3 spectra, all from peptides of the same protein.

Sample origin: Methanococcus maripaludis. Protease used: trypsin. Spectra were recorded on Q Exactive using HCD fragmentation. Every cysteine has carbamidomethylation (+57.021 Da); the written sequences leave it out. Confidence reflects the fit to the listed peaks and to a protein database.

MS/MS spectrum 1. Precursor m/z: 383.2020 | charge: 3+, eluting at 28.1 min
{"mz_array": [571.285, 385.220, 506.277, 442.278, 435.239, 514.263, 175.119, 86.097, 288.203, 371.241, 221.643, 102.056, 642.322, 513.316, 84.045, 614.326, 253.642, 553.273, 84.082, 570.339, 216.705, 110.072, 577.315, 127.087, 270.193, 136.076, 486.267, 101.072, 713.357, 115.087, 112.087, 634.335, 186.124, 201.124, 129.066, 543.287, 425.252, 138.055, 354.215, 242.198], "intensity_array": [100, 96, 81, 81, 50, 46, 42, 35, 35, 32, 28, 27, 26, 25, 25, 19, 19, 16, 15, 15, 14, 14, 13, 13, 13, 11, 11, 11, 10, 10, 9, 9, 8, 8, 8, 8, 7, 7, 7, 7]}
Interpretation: RIDEGAAM(ox)IR
Assignment confidence: very high, 99%
Labelled peaks: imm(E-18) = 84.045, imm(L/I) = 86.097, int GA-28 = 101.072, imm(E) = 102.056, imm(R-17) = 112.087, b2-17^2+ = 127.087, int GA = 129.066, y1 = 175.119, y4-64^2+ = 221.643, a2 = 242.198, y4^2+ = 253.642, b2 = 270.193, y2 = 288.203, y3-64 = 371.241, b3 = 385.220, y3 = 435.239, y4-64 = 442.278, a4 = 486.267, y4 = 506.277, y5-64 = 513.316, b4 = 514.263, a5 = 543.287, b5-18 = 553.273, y6-64 = 570.339, b5 = 571.285, y5 = 577.315, a6 = 614.326, y6 = 634.335, b6 = 642.322, b7 = 713.357

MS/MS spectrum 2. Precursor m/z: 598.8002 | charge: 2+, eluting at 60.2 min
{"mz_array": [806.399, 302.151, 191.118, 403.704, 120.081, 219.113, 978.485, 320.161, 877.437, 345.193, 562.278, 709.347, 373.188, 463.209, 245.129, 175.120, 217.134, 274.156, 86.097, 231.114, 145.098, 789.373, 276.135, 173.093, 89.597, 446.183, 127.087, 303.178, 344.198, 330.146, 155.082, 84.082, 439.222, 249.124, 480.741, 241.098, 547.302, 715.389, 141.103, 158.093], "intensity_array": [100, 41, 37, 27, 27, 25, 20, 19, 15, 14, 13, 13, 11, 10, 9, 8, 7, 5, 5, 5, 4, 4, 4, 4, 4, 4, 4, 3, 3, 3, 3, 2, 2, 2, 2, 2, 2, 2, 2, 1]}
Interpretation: AFTAPFVCGAR
Assignment confidence: very high, 99%
Labelled peaks: imm(F) = 120.081, int TA-28 = 145.098, int TA-18 = 155.082, y1-17 = 158.093, int TA = 173.093, y1 = 175.120, a2 = 191.118, int PF-28 = 217.134, b2 = 219.113, int FT-18 = 231.114, int PF = 245.129, int FT = 249.124, b3-18 = 302.151, y3 = 303.178, b3 = 320.161, int PFV = 344.198, b4-18 = 373.188, y7^2+ = 403.704, y8^2+ = 439.222, y4-17 = 446.183, y4 = 463.209, y9-18^2+ = 480.741, y5 = 562.278, y6 = 709.347, y7-17 = 789.373, y7 = 806.399, y8 = 877.437, y9 = 978.485

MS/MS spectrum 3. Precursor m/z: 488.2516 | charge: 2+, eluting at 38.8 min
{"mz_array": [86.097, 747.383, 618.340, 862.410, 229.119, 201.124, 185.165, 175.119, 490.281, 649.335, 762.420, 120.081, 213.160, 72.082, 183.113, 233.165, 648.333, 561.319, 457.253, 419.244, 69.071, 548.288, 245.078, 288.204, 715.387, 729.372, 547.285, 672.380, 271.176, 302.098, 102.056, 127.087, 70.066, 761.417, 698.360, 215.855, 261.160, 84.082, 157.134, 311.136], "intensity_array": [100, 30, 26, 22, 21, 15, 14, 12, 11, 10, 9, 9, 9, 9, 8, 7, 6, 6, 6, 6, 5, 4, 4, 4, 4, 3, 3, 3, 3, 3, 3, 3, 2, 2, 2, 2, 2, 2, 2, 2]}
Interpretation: IDEGAAMIR
Assignment confidence: very high, 99%
Labelled peaks: imm(L/I) = 86.097, imm(E) = 102.056, y1 = 175.119, a2 = 201.124, b2 = 229.119, int DE = 245.078, y2-17 = 271.176, y2 = 288.204, int DEG = 302.098, y3 = 419.244, y4 = 490.281, y5 = 561.319, y6 = 618.340, y7-18 = 729.372, y7 = 747.383, y8 = 862.410

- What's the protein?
  Pyridoxal 5'-phosphate synthase subunit PdxS (pdxS, Q6M115).

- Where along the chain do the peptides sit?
  AFTAPFVCGAR (120-130), RIDEGAAMIR (138-147), IDEGAAMIR (139-147).

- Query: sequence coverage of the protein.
  21 of the 299 residues, or 7%.